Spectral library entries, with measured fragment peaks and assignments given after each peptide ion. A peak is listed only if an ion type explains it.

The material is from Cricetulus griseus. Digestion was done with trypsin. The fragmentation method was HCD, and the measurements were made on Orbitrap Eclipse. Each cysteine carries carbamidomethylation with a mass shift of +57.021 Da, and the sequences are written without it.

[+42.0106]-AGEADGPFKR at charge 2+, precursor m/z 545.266
114.055 | 0.14 = b1 / 120.081 | 0.57 = imm F / 171.076 | 0.14 = b2 /
175.118 | 1.00 = y1 / 258.108 | 0.33 = int GEA / 300.118 | 0.21 = b3 /
395.713 | 0.15 = y7^2 / 488.747 | 0.19 = y9^2 / 536.262 | 0.17 = precursor-18^2 /
604.354 | 0.47 = y5 / 719.383 | 0.26 = y6 / 790.420 | 0.36 = y7
Est. probability: 0.99

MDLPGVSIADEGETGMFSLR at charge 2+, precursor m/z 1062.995
155.081 | 0.12 = int PG / 175.118 | 0.11 = y1 / 247.075 | 0.20 = b2 /
254.149 | 0.21 = int PGV / 514.233 | 0.12 = b5 / 811.414 | 0.22 = y7 /
874.414 | 0.16 = y17-18^2 / 883.422 | 1.00 = y17^2 / 939.965 | 0.13 = y18^2 /
940.465 | 0.17 = y8 / 997.469 | 0.29 = y9 / 1126.517 | 0.27 = y10 /
1241.545 | 0.33 = y11 / 1312.577 | 0.73 = y12 / 1425.661 | 0.25 = y13 /
1512.695 | 0.85 = y14 / 1668.787 | 0.12 = y16 / 1765.841 | 0.17 = y17
Est. probability: 0.99